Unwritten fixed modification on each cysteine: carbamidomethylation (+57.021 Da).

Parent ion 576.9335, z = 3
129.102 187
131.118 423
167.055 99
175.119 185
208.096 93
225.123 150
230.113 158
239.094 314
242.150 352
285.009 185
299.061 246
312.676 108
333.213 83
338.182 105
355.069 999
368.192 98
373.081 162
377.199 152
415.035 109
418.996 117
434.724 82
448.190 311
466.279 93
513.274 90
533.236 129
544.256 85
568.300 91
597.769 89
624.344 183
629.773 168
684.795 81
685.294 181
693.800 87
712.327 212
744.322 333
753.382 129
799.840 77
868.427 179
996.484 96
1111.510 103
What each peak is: y1 at 175.119, b2-NH3 at 225.123, internal QT at 230.113, b2 at 242.150, y5++ at 312.676, y2 at 338.182, y6-H2O++ at 368.192, y6++ at 377.199, y3 at 466.279, y10-CH4SO++ at 597.769, y5 at 624.344, y10++ at 629.773, y11-H2O++ at 684.795, y11-NH3++ at 685.294, y11++ at 693.800, y12-CH4SO++ at 712.327, y12++ at 744.322, y6 at 753.382, y13-NH3++ at 799.840, y7 at 868.427, y8 at 996.484, y9 at 1111.510
Rank 1: LQTQM[Oxidation]DQDEGTKYR 99%
Mass error: +0.1 ppm
Explained intensity: 47%
Backbone bonds with an ion: 11 of 13
Precursor neutral mass: 1727.779 Da
Residues the ladder does not order: L1-Q2, G10-T11

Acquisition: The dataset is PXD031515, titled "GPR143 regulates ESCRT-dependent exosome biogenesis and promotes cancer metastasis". Source organism: Homo sapiens. Run on Q Exactive.